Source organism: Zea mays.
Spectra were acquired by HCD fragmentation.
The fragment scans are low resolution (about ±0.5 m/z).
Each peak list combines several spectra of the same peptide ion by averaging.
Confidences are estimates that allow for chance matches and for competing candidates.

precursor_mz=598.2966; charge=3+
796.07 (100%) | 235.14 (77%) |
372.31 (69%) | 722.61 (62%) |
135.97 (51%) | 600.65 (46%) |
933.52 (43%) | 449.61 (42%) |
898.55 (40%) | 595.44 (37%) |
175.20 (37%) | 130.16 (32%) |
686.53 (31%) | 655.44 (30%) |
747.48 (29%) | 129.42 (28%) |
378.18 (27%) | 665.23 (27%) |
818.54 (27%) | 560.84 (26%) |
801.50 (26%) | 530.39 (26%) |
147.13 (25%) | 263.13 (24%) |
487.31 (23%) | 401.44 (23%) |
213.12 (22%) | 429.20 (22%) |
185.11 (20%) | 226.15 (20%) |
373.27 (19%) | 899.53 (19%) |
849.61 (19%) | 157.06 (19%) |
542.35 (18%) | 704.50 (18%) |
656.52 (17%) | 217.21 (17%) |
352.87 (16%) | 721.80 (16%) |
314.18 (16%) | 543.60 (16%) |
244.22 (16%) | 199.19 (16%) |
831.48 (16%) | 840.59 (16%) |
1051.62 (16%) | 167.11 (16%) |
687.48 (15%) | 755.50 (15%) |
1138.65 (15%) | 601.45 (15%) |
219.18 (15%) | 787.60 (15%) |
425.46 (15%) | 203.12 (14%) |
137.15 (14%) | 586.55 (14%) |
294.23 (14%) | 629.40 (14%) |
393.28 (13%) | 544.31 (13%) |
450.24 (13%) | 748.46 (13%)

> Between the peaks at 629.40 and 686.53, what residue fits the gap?
The peaks are 57.13 apart, matching glycine (G) with residue mass 57.02.

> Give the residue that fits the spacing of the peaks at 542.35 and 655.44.
Taking the difference yields 113.09, in agreement with leucine or isoleucine (L/I), residue mass 113.08.

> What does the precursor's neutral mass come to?
1791.868 Da [(m/z − 1.00728) × 3].

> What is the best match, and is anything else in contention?
#1 LPDTDLSSDYGVHFVK, firm

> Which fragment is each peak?
130.16 (y1-NH3); 135.97 (imm. Y); 147.13 (y1); 393.28 (y3); 425.46 (y7++); 530.39 (y4); 542.35 (b5); 560.84 (y15+++ or y10-H2O++); 629.40 (y5); 655.44 (b6); 656.52 (b6 isotope); 686.53 (y6); 687.48 (y6 isotope); 831.48 (y7-H2O or y15-H2O++); 840.59 (y15++); 849.61 (y7); 1051.62 (y9); 1138.65 (y10)

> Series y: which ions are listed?
y1, y3, y4, y5, y6, y7, y9, y10 and y15.

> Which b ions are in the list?
b5 and b6.

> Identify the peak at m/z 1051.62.
m/z 1051.62 is identified as y9, representing the last 9 residues (SDYGVHFVK), charge 1+.